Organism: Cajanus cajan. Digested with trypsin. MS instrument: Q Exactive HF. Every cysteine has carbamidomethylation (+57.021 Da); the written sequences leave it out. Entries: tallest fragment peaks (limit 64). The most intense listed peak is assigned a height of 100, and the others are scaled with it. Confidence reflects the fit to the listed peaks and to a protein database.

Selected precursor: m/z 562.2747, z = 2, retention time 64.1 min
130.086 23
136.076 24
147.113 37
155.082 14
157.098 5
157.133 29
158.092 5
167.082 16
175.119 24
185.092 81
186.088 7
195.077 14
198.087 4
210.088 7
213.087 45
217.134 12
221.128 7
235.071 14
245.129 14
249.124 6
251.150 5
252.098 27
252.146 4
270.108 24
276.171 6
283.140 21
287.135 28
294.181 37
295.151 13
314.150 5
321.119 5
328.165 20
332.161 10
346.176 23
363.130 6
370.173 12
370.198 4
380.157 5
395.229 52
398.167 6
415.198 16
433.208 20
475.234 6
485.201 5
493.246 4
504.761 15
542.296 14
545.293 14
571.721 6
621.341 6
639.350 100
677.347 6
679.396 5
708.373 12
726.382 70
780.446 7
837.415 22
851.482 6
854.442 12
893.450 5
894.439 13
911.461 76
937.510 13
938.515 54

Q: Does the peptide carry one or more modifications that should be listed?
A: No.

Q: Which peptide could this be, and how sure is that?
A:
  DPGQSPFTFK (0.99)

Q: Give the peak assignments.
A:
- 130.09: y1-NH3
- 147.11: y1
- 155.08: int. PG
- 158.09: int. GQ-CO
- 185.09: a2
- 186.09: int. GQ
- 195.08: b2-H2O
- 213.09: b2
- 217.13: int. PF-CO
- 221.13: int. FT-CO
- 245.13: int. PF
- 249.12: int. FT
- 252.10: b3-H2O
- 270.11: b3
- 276.17: y2-H2O
- 283.14: int. PGQ
- 294.18: y2
- 314.15: int. SPF-H2O
- 328.17: int. PFT-H2O
- 332.16: int. SPF
- 346.18: int. PFT
- 370.17: a4
- 380.16: b4-H2O
- 395.23: y3
- 398.17: b4
- 433.21: int. SPFT
- 485.20: b5
- 493.25: int. PFTF
- 504.76: y9(2+)
- 542.30: y4
- 621.34: y5-H2O
- 639.35: y5
- 708.37: y6-H2O
- 726.38: y6
- 837.42: y7-NH3
- 854.44: y7
- 893.45: y8-H2O
- 894.44: y8-NH3
- 911.46: y8

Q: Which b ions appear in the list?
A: b2, b3, b4 and b5.

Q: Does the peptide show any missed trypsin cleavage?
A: It has none.

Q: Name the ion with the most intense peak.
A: Identity of m/z 639.350: y5 - the last 5 residues (PFTFK), charge 1+.

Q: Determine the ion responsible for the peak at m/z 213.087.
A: Assignment for m/z 213.087: b2, i.e. the first 2 residues (DP), charge 1+.